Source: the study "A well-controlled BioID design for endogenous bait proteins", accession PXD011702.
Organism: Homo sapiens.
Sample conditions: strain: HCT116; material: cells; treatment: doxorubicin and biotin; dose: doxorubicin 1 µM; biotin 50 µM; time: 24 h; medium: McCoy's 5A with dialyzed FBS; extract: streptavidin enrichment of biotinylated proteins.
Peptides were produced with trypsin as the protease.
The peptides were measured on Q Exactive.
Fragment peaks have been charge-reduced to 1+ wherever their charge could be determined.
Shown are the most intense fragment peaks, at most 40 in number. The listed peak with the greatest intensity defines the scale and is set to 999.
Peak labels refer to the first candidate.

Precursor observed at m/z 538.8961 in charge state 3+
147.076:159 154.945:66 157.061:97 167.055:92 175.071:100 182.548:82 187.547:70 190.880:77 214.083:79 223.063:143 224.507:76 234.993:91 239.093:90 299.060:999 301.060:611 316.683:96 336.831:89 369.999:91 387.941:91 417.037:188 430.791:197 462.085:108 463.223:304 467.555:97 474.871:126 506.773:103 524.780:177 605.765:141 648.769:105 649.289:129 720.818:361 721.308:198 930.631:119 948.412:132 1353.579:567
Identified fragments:
- 463.22: y(5)
- 948.41: y(9)
- 1353.58: y(14)
- 720.82: y(15)(2+) +S
- 175.07: b(2) +SS
- 648.77: b(14)(2+)
- 157.06: b(2)-H2O
- 147.08: a(2)
Interpretation: SSSGSSSSYGQHGSGSR
Confidence in the match: strong, 90%
Elemental formula: C61H95N23O29 | Explained intensity: 29% | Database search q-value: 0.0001 | Protein match: Hornerin (HRNR, Q86YZ3) | Protein's organism: Homo sapiens